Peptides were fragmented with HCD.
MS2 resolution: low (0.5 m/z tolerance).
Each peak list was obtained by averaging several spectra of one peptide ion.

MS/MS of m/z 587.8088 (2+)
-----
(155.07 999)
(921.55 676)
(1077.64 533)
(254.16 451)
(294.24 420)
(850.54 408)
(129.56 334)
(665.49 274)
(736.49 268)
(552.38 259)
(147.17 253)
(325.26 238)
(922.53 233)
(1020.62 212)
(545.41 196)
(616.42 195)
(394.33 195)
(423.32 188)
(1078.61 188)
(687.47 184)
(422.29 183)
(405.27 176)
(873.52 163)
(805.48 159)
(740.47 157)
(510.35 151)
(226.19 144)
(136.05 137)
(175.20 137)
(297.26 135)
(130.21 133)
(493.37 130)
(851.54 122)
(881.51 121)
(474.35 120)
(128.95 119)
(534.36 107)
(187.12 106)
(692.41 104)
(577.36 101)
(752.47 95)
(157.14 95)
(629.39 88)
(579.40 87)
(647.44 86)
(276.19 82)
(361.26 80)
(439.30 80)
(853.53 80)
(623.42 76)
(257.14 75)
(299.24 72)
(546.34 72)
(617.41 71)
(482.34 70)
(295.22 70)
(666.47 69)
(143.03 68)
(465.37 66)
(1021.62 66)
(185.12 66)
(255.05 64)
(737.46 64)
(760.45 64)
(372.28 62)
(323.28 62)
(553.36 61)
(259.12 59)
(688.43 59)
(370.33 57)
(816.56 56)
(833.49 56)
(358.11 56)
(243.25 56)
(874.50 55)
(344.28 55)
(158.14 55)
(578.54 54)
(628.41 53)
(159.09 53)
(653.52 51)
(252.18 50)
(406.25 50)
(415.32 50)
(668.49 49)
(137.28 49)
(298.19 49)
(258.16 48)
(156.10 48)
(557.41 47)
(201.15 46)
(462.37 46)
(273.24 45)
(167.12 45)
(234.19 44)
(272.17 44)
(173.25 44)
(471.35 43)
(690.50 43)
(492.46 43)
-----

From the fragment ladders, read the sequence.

The precursor's neutral mass is 1173.603 Da, given m/z 587.8088 and charge 2+.

Reading the y ions from the C-terminus, with water plus a proton (19.018) as the start:
y1 147.17: +128.15 = K/Q
y2 294.24: +147.07 = F
y3 423.32: +129.08 = E
y4 552.38: +129.06 = E
y5 665.49: +113.11 = L/I
y6 736.49: +71.00 = A
y7 850.54: +114.05 = N
y8 921.55: +71.01 = A
y9 1020.62: +99.07 = V
y10 1077.64: +57.02 = G
MH+ - last y ion: 96.97 = P

b series, read from the N-terminus, starting from a proton (1.007):
b2 155.07: +154.06 = a mass that would fit G + P
b3 254.16: +99.09 = V
b4 325.26: +71.10 = A
b5 439.30: +114.04 = N
b6 510.35: +71.05 = A
b7 623.42: +113.07 = L/I
b8 752.47: +129.05 = E
b9 881.51: +129.04 = E
Beyond the last b ion, up to the whole peptide (MH+, less water): 275.09 = a mass that would fit F + K/Q, or K/Q + M(+15.99)

The assignment is PGVANAIEEFK, and calculation gives its mass as 1173.603 Da. The mass differences alone cannot distinguish L from I or K from Q.

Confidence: almost certain, 99%
Marked peaks: 147.17 y1 +K, 294.24 y2 +F, 423.32 y3 +E, 552.38 y4 +E, 665.49 y5 +I, 736.49 y6 +A, 850.54 y7 +N, 921.55 y8 +A, 1020.62 y9 +V, 1077.64 y10 +G, 155.07 b2 +PG, 254.16 b3 +V, 325.26 b4 +A, 439.30 b5 +N, 510.35 b6 +A, 623.42 b7 +I, 752.47 b8 +E, 881.51 b9 +E, 130.21 y1-17, 276.19 y2-18, 405.27 y3-18, 534.36 y4-18, 647.44 y5-18, 833.49 y7-17, 422.29 b5-17, 493.37 b6-17, 226.19 a3, 297.26 a4, 482.34 a6, 853.53 a9, 553.36 y4+i, 666.47 y5+i, 737.46 y6+i, 851.54 y7+i, 922.53 y8+i, 1021.62 y9+i, 1078.61 y10+i